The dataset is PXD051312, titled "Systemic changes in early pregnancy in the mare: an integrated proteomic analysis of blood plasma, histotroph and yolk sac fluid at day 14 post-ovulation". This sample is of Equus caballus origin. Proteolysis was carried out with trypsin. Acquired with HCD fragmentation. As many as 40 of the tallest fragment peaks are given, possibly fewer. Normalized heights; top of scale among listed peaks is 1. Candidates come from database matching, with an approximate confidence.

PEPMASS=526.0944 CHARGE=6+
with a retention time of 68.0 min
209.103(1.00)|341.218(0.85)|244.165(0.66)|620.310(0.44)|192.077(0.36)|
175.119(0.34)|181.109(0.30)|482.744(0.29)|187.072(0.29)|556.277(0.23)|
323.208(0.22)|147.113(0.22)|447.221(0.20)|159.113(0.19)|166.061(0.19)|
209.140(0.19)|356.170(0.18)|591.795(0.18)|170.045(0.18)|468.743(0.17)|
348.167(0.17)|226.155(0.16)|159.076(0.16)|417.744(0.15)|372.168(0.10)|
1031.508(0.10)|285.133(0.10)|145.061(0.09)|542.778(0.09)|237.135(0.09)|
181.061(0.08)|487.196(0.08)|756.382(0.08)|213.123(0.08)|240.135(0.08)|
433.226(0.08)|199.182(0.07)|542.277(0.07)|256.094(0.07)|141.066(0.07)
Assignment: AHYDLRHAFAGVGSGESASGEAFHVEKPPK
Confidence in the match: 90%
Modifications: none | Calculated mass: 3150.5271 Da | Intensity explained: 73% | Bond coverage: 13 of 29 | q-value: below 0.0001 | Protein's organism: Equus caballus | Observed mass: 3150.523 Da
Identified fragments:
147.113  y1
244.165  y2
341.218  y3
417.744  y7 2+
209.103  b2
372.168  b3
487.196  b4
756.382  b6
447.221  b7 2+
482.744  b8 2+
556.277  b9 2+
591.795  b10 2+
620.310  b11 2+
226.155  y2-H2O
323.208  y3-H2O
181.109  a2
141.066  internal-SA-H2O
145.061  internal-GS
159.076  internal-SA
187.072  internal-GE
209.140  internal-HV-CO
237.135  internal-HV
285.133  internal-FH
356.170  internal-HAF